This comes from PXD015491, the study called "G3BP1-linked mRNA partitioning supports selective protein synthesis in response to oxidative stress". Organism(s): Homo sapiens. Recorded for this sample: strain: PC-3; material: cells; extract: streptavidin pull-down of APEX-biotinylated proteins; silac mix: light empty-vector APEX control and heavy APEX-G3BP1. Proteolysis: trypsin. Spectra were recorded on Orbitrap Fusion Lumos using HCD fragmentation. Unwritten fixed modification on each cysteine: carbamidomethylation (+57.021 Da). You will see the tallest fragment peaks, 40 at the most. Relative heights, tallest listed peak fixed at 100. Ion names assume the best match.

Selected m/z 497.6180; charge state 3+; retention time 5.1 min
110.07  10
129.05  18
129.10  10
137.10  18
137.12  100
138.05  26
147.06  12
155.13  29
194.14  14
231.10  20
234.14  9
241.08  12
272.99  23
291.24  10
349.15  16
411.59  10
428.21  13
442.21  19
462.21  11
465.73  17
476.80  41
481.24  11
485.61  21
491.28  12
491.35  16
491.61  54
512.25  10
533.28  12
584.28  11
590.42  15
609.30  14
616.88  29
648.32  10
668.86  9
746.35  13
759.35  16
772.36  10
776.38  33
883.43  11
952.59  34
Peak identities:
immonium H	110.07
y1-H2O	137.12
y1	155.13
int GK[+8.0142]	194.14
a2	231.10
b2-H2O	241.08
y2	291.24
y12+++	411.59
b9-H2O++	442.21
y9++	476.80
y4	491.35
precursor-H2O+++	491.61
y5	590.42
y12++	616.88
b13++	668.86
b8-H2O	746.35
y9	952.59
Call: EESGK[+8.0142]PGAHVTVK[+8.0142]K[+8.0142]
Probability: 90%
PTMs: a heavy SILAC label on K5, a heavy SILAC label on K13 and a heavy SILAC label on K14
Chemical formula: C45[13C]18H107N13[15N]6O21
Precursor error: +0.5 ppm
Share of listed intensity explained: 56%
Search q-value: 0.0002
From protein: Heterogeneous nuclear ribonucleoproteins A2/B1 (HNRNPA2B1, P22626)
Position in protein: 100-113
Species: Homo sapiens
Residues whose order the peaks leave open: S3-K5, P6-H9, T11-V12